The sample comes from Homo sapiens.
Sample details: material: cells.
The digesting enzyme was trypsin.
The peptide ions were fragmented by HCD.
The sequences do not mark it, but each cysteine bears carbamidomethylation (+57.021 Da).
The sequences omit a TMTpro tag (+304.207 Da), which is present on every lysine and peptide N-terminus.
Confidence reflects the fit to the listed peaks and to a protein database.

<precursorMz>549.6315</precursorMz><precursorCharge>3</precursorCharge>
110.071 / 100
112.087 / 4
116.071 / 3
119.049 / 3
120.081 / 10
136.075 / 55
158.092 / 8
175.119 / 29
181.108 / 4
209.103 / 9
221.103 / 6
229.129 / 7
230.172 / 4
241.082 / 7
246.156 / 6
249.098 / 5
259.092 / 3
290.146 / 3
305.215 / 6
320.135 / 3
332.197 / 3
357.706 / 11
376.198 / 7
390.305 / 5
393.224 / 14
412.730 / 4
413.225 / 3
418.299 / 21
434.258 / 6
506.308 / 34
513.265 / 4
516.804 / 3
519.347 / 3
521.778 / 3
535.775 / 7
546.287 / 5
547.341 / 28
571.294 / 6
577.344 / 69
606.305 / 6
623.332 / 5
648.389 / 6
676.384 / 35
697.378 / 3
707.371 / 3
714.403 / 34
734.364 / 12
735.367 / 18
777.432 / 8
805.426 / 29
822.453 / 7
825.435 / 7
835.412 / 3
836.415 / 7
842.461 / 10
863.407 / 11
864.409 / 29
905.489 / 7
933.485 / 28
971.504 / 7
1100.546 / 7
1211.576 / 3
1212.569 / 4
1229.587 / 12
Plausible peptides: {"LEEEQHALFAR": "99%"}
Calculated mass: 1645.8749 Da | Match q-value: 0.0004 | From protein: Isoform 4 of Inhibitor of nuclear factor kappa-B kinase-interacting protein (IKBIP, Q70UQ0-4) | Taxon: Homo sapiens | Observed mass: 1645.873 Da | Order not shown by the fragments: none
Peak assignments:
175.119 → y1
246.156 → y2
393.224 → y3
506.308 → y4
577.344 → y5
714.403 → y6
357.706 → y6 2+
842.461 → y7
971.504 → y8
1100.546 → y9
1229.587 → y10
418.299 → b1
547.341 → b2
676.384 → b3
805.426 → b4
933.485 → b5
535.775 → b6 2+
571.294 → b7 2+
158.092 → y1-NH3
229.129 → y2-NH3
376.198 → y3-NH3
697.378 → y6-NH3
825.435 → y7-NH3
413.225 → y7-NH3 2+
1211.576 → y10-H2O
1212.569 → y10-NH3
390.305 → a1
519.347 → a2
648.389 → a3
777.432 → a4
905.489 → a5
181.108 → int. HA-CO
209.103 → int. HA
241.082 → int. EE-H2O
259.092 → int. EE
332.197 → int. ALF
110.071 → imm H
112.087 → imm R-NH3
120.081 → imm F
305.215 → intact tag